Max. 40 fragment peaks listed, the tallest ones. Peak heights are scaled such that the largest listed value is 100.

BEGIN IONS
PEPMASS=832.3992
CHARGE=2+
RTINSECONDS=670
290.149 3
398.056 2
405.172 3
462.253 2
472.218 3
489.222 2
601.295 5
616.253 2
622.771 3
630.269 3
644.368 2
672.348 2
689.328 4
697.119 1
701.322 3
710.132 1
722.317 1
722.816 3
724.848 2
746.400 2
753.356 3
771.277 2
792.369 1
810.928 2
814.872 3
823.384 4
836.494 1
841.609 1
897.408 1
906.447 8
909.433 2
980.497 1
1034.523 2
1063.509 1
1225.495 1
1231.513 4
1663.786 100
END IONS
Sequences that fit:
1. SQAPMDKPHAPVDDR, 0.99
PTMs: none
Elemental formula: C69H110N22O24S
Calculated mass: 1662.7784 Da
Precursor mass error: +3.3 ppm
Share of listed intensity explained: 72%
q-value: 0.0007
Protein: F-ATPase protein 6 (ATP6, Q8H762)
Protein positions: 132-146
Observed mass: 1662.784 Da
Labelled peaks: 290.149 is y2 | 405.172 is y3 | 601.295 is y5 | 689.328 is y12++ | 724.848 is y13++ | 792.369 is y7-NH3 | 823.384 is parent-H2O++ | 906.447 is y8 | 1034.523 is y9 | 1063.509 is b10 | 1663.786 is parent

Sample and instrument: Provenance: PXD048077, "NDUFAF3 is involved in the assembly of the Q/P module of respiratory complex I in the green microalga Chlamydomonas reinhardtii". Sampled organism(s): Chlamydomonas reinhardtii. Sample conditions: material: purified mitochondria; extract: immunoprecipitation eluate. Protease used: trypsin. MS/MS acquired on Q Exactive.